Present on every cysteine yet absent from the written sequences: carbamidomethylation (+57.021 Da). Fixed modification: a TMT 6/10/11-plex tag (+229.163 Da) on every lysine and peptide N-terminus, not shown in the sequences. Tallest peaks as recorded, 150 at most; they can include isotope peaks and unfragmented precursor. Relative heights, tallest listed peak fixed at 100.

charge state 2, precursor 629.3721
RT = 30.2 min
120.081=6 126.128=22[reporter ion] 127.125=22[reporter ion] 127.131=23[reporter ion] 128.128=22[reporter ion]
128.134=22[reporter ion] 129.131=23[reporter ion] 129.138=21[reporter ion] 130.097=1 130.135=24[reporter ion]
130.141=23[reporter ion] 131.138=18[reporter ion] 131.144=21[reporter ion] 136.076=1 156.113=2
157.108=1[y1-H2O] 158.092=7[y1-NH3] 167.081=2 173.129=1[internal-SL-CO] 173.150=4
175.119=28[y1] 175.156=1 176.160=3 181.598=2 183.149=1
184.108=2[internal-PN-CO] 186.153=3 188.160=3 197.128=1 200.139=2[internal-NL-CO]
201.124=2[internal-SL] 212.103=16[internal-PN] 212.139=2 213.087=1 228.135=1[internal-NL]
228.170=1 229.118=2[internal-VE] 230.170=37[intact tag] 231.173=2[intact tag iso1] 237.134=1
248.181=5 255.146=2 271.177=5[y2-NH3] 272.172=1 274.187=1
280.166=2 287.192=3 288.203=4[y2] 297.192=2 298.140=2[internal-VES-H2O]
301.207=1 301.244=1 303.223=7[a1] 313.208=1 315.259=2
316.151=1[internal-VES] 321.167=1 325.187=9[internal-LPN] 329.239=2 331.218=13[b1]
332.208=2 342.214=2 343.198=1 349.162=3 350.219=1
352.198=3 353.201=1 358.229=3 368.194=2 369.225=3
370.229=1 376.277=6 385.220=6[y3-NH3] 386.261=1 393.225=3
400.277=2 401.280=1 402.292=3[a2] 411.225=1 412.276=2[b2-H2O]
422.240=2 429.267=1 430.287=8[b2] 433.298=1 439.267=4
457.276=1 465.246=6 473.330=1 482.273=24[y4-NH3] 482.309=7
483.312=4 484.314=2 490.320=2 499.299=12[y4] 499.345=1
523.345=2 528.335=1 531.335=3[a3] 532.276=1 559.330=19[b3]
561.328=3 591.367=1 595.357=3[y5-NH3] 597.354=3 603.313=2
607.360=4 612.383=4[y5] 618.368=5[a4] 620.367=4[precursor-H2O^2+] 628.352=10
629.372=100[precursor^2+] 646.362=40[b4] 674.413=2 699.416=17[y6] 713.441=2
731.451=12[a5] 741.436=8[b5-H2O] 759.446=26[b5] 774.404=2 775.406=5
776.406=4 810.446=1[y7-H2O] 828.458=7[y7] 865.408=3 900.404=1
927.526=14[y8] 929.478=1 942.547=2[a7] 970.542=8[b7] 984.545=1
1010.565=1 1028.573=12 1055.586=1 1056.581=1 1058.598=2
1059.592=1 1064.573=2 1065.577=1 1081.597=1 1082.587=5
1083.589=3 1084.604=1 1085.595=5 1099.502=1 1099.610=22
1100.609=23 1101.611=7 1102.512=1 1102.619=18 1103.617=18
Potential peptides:
- TVESLPNLR	secure
Modifications: only the fixed ones
Chemical formula: C52[13C]4H97N14[15N]O17
Protein's organism: Rattus norvegicus

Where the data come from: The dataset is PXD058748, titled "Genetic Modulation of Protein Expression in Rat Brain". Material from Rattus norvegicus was analysed. Sample conditions: material: whole brain. Proteolytic enzyme: trypsin. Instrument: Orbitrap Fusion (fragmentation by HCD).